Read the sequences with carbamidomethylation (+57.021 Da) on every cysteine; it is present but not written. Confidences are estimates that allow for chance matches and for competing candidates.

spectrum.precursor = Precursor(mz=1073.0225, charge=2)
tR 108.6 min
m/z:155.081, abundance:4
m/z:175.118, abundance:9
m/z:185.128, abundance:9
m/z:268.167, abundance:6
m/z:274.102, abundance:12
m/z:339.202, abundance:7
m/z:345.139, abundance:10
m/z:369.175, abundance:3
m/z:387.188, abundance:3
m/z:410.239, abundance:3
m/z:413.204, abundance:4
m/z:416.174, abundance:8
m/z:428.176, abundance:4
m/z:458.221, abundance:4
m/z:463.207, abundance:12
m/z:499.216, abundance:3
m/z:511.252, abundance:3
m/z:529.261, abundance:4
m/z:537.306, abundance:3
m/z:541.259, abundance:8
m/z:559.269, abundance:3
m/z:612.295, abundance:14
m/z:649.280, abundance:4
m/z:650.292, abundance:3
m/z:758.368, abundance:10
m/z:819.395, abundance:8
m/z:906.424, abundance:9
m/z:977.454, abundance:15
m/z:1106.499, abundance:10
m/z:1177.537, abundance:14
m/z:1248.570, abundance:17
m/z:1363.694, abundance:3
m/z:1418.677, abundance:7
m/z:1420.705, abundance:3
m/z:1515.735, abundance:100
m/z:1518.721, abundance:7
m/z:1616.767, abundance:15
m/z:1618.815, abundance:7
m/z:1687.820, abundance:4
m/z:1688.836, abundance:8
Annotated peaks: 175.118 -> y1 | 463.207 -> y4 | 649.280 -> y5 | 819.395 -> y7 | 906.424 -> y8 | 977.454 -> y9 | 1106.499 -> y10 | 1177.537 -> y11 | 1248.570 -> y12 | 1418.677 -> y14 | 1515.735 -> y15 | 758.368 -> y15^2 | 1616.767 -> y16 | 1687.820 -> y17 | 185.128 -> b2 | 387.188 -> b4 | 458.221 -> b5 | 529.261 -> b6 | 369.175 -> b4-18 | 511.252 -> b6-18 | 612.295 -> b7-18 | 155.081 -> int(PG) | 268.167 -> int(PGL) | 274.102 -> int(ASD) | 339.202 -> int(PGLA) | 345.139 -> int(ASDA) | 410.239 -> int(PGLAA)
Interpretation: LASDAATPGLAAEASGLWGCAR 99%
Modified residues: only the fixed ones; Monoisotopic mass: 2144.0321 Da; Precursor mass error: -0.7 ppm; Explained intensity: 83%; Bond coverage: 15 of 21; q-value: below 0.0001; Protein match: Phosphopentomutase (deoB, Q5LPC0); Position in protein: 72-93; Protein's organism: Ruegeria pomeroyi; Residues whose order the peaks leave open: L1-A2, S3-D4, G9-L10, G16-L17, G19-A21

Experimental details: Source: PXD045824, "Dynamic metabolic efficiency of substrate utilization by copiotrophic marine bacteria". Organisms in this study: Alteromonas macleodii and Ruegeria pomeroyi DSS-3. Conditions of this sample: strain: DSS-3; material: cells; medium: acetate. enzyme=trypsin. Mass spectrometer used: Orbitrap Fusion.